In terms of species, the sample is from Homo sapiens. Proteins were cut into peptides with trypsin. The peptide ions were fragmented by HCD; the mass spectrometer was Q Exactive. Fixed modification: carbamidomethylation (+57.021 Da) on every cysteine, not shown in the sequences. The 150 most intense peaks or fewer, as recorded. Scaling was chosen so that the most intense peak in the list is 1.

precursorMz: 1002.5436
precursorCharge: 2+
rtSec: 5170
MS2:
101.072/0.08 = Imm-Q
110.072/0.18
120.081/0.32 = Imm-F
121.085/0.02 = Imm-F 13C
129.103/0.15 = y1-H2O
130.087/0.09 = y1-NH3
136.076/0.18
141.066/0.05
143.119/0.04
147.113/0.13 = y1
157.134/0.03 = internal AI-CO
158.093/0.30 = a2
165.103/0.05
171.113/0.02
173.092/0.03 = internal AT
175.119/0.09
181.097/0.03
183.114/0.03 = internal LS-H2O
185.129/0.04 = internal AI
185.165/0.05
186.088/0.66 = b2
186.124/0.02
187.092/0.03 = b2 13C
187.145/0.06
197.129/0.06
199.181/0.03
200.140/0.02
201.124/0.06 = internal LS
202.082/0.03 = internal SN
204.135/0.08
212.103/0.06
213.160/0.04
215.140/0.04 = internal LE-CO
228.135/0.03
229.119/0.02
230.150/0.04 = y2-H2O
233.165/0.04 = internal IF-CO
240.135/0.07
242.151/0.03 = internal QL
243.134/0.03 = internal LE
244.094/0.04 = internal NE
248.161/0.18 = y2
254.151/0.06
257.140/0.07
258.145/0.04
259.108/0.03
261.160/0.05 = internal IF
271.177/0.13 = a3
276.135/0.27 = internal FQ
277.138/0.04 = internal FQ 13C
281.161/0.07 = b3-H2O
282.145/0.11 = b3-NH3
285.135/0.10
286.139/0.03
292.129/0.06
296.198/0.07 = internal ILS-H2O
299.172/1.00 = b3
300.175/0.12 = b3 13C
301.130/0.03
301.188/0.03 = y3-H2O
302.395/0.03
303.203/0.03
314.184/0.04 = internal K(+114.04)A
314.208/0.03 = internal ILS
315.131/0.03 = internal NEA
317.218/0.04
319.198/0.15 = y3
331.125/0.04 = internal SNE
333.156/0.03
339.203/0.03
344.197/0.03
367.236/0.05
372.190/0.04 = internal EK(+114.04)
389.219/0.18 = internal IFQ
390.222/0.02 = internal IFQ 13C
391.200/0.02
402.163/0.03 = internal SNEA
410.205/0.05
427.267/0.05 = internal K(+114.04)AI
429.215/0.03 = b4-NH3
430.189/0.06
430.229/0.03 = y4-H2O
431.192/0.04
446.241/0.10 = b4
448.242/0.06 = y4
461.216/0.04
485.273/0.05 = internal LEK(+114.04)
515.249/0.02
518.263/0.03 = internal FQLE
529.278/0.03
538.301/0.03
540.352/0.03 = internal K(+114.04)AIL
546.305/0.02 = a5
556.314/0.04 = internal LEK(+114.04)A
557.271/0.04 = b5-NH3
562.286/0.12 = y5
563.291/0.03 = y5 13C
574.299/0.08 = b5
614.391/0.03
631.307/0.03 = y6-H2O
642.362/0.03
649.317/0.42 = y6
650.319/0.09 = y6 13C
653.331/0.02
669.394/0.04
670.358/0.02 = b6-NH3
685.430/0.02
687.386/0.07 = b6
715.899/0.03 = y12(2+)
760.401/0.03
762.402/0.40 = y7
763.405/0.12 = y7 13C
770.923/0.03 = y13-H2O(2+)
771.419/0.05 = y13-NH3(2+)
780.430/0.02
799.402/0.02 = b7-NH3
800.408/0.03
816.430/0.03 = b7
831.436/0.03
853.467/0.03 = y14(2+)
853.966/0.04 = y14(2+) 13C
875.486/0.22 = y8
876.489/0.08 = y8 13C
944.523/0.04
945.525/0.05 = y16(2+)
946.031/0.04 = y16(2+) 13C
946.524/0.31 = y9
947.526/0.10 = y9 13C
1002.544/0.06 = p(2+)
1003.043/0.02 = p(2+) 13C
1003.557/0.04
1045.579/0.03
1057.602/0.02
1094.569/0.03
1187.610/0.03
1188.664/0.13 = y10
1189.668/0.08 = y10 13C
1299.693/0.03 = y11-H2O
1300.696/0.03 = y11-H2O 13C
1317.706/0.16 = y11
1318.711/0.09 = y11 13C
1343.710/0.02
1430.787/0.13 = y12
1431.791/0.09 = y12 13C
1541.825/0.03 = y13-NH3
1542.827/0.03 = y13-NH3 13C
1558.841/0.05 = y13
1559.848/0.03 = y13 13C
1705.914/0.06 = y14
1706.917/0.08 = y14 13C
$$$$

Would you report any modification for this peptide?
Yes, specifically a diglycine remnant of ubiquitin on K8.

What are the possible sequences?
NAIFQLEK(+114.04)AILSNEATK (99%)